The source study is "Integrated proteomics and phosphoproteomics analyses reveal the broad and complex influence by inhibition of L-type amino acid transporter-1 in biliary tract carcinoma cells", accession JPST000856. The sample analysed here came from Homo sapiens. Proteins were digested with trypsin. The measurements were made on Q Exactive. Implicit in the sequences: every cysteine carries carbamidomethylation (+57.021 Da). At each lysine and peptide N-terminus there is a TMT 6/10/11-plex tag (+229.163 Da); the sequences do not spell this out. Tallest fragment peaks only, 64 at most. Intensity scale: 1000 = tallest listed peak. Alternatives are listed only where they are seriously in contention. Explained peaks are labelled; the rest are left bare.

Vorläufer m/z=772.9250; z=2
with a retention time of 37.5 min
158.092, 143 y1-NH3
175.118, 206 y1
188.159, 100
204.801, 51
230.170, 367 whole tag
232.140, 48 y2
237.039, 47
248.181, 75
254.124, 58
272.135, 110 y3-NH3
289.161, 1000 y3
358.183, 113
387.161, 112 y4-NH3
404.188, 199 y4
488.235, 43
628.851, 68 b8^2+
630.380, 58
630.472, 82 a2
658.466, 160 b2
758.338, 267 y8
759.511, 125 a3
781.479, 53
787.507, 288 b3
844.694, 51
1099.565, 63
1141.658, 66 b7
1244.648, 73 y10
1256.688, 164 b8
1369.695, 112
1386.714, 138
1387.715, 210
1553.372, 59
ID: AKEPAGEN[+0.9840]GGR [99%]
PTMs: deamidation on N8
Precursor mass error: -0.4 ppm
Matched intensity: 74%
Cleavages seen: 7 of 10
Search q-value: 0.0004
Protein: NADPH--cytochrome P450 reductase (POR, P16435)
Residues: 496-506
Taxon: Homo sapiens
Neutral mass: 1543.835 Da
Stretches of unproven order: P4-E7